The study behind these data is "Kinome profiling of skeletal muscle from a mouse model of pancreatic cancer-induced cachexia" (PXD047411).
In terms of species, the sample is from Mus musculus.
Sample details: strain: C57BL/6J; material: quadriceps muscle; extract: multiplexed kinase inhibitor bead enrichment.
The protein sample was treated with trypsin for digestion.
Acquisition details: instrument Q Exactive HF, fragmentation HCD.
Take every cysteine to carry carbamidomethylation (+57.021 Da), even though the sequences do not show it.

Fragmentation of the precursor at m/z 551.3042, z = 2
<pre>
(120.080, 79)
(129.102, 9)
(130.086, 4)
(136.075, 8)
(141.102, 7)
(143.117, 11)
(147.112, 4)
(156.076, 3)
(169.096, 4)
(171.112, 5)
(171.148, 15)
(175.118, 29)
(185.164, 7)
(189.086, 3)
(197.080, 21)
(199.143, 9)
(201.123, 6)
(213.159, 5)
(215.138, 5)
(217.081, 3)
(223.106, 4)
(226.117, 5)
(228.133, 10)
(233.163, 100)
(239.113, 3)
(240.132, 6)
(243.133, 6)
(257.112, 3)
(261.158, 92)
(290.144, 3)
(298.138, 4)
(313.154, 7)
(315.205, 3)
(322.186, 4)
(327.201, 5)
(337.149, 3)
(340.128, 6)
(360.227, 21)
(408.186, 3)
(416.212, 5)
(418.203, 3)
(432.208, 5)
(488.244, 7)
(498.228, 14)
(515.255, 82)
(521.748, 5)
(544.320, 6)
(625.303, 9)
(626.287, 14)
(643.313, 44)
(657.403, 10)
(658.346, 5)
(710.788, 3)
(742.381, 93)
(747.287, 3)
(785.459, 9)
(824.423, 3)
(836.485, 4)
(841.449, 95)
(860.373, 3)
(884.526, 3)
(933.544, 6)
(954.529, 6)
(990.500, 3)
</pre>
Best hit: FLVVQPQDR
Match confidence: 99%
Also possible: none close
Monoisotopic mass: 1100.5978 Da
Matched intensity: 78%
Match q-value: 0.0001
Taxon: Mus musculus
Observed mass: 1100.594 Da
Stretches of unproven order: none
Peak labels: 120.080: immonium F, 171.148: internal VV-CO, 175.118: y1, 185.164: internal LV-CO, 199.143: internal VV, 213.159: internal LV, 226.117: internal QP, 228.133: internal VQ, 233.163: a2, 261.158: b2, 290.144: y2, 313.154: y5-H2O²⁺, 327.201: internal VVQ, 360.227: b3, 418.203: y3, 498.228: y4-NH3, 515.255: y4, 625.303: y5-H2O, 626.287: y5-NH3, 643.313: y5, 742.381: y6, 824.423: y7-NH3, 841.449: y7, 954.529: y8